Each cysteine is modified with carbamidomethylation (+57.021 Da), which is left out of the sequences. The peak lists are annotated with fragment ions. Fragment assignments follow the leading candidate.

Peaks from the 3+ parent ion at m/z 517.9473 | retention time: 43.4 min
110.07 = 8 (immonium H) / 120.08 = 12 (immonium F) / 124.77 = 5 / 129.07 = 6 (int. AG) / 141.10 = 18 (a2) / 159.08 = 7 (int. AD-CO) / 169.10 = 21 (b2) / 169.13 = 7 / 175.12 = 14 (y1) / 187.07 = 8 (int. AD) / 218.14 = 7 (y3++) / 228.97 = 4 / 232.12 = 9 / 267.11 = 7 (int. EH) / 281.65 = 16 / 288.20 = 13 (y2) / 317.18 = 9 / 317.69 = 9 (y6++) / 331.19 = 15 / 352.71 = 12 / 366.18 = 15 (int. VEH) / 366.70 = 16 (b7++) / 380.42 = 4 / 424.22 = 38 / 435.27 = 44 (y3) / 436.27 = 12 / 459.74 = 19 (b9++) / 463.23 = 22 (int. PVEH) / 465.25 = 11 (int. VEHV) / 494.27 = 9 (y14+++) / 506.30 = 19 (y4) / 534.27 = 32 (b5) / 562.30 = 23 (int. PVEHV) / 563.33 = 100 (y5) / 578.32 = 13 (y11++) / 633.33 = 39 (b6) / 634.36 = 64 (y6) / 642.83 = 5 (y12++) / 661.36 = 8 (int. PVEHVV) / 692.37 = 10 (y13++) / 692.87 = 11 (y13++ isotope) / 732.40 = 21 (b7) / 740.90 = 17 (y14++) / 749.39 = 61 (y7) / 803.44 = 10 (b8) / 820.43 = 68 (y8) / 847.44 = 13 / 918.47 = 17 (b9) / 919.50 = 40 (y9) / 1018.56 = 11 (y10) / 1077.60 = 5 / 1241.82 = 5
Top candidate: APVEHVVADAGAFLR - confident
Mods: none
Theoretical neutral mass: 1550.8205 Da
Precursor mass error: -0.3 ppm
Explained intensity: 84%
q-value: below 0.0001
Organism: Homo sapiens

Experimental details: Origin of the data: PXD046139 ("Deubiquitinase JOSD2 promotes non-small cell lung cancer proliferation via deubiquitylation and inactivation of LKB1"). Origin (species): Homo sapiens. The study asks how the deubiquitinase JOSD2 promotes non-small cell lung cancer growth, and it identifies LKB1 as a substrate whose kinase activity JOSD2 suppresses. Conditions of this sample: material: cell lysate affinity pull-down. enzyme=trypsin. Mass spectrometer Q Exactive Plus, fragmentation HCD.